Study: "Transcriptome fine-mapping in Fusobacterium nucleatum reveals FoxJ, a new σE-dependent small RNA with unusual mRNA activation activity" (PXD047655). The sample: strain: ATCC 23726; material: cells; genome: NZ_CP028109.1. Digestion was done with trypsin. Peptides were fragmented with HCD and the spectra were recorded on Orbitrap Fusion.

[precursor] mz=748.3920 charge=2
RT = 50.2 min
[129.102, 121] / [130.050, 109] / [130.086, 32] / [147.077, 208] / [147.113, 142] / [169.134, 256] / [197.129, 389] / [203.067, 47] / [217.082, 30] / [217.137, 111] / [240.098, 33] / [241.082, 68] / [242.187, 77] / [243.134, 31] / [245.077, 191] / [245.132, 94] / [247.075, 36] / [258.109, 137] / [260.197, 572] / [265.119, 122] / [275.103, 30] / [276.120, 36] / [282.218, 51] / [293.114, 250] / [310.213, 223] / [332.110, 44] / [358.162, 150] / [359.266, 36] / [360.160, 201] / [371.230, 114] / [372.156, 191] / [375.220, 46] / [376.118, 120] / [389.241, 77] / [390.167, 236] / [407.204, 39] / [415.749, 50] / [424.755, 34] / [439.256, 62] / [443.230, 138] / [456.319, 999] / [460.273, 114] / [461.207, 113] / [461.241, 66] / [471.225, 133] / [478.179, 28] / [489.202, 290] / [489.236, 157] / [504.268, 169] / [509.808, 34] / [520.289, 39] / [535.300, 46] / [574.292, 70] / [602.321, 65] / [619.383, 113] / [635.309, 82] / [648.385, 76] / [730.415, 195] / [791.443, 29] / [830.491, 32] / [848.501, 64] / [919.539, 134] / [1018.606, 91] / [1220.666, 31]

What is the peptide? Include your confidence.
KPTAHITVAVSDEQ (prob. 0.99)

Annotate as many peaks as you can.
147.08 y1
276.12 y2
478.18 y4
535.30 b5
648.39 b6
375.22 b7++
848.50 b8
424.76 b8++
919.54 b9
460.27 b9++
1018.61 b10
509.81 b10++
1220.67 b12
130.05 y1-NH3
258.11 y2-H2O
830.49 b8-H2O
415.75 b8-H2O++
602.32 b12-NH3++

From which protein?
Large ribosomal subunit protein uL22 (rplV, Q8RIG0), residues 98 to 111.

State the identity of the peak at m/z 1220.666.
What appears at m/z 1220.666 is b12, namely the first 12 residues (KPTAHITVAVSD), charge 1+.

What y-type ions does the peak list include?
y1, y2 and y4.